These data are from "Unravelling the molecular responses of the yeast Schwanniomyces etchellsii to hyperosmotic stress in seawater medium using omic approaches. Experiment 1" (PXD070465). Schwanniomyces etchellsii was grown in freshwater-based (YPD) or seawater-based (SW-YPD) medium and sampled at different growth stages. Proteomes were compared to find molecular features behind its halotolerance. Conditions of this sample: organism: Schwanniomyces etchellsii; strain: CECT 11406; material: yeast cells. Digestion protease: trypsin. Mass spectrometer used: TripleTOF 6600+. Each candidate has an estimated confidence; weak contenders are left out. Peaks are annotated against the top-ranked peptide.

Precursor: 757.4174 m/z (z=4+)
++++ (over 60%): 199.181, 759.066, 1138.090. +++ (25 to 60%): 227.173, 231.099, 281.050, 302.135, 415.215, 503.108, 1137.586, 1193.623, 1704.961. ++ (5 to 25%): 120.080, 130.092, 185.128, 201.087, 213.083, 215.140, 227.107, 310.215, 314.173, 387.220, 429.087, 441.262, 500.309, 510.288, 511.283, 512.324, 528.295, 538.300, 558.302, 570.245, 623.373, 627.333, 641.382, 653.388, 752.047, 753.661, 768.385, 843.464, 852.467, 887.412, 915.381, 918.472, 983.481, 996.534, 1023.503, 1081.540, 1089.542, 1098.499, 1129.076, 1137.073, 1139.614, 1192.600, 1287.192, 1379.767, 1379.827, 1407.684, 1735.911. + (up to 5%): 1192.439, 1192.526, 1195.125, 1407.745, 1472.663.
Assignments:
a_2+: 199.181
b_2+: 227.173
b_3-H2O+: 310.215
int LTEA: 415.215
b_5-H2O+: 510.288
b_5+: 528.295
b_6-H2O+: 623.373
b_6+: 641.382
y_7+: 768.385
y_16-H2O++: 843.464
y_16++: 852.467
y_21++: 1137.073
y_11+: 1192.600
y_22++: 1193.623
Rank 1: LLTEALIPEIDDPKTGKPIDVDNVAPPR - 0.60; alternatively something else - 0.40
Precursor neutral mass: 3025.640 Da